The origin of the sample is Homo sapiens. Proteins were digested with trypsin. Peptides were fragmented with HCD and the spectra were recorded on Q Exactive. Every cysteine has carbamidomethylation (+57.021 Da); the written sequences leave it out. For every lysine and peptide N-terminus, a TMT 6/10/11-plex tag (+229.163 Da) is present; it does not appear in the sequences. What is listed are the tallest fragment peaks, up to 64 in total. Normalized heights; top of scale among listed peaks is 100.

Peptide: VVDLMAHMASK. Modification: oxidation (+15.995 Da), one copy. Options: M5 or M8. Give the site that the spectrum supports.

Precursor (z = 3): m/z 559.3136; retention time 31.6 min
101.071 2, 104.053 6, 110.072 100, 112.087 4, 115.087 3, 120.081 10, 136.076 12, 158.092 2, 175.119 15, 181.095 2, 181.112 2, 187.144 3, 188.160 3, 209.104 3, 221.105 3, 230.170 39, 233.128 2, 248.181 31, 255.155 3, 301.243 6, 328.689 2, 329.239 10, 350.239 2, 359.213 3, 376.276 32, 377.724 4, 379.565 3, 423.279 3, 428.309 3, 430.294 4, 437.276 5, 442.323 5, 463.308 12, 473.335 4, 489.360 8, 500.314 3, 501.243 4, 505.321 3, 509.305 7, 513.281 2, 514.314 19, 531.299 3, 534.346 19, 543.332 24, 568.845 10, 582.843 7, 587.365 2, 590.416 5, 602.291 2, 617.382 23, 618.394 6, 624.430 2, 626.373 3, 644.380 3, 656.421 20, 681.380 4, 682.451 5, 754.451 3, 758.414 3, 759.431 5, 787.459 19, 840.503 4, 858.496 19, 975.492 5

site: M8 | peptide: VVDLMAHM(ox)ASK. The ion evidence from y4 at 681.380, b5 at 787.459 and b6 at 858.496 matches a modified M8 and not a modification on M5.

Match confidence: 0.99
Identified fragments:
110.07,imm. H
230.17,cleaved tag
376.28,y1
543.33,b3
617.38,y4-CH4SO
656.42,b4
858.50,b6
787.46,b5
534.35,y3
463.31,y2
329.24,b1
104.05,imm. M
301.24,a1
681.38,y4
209.10,AH internal
428.31,b2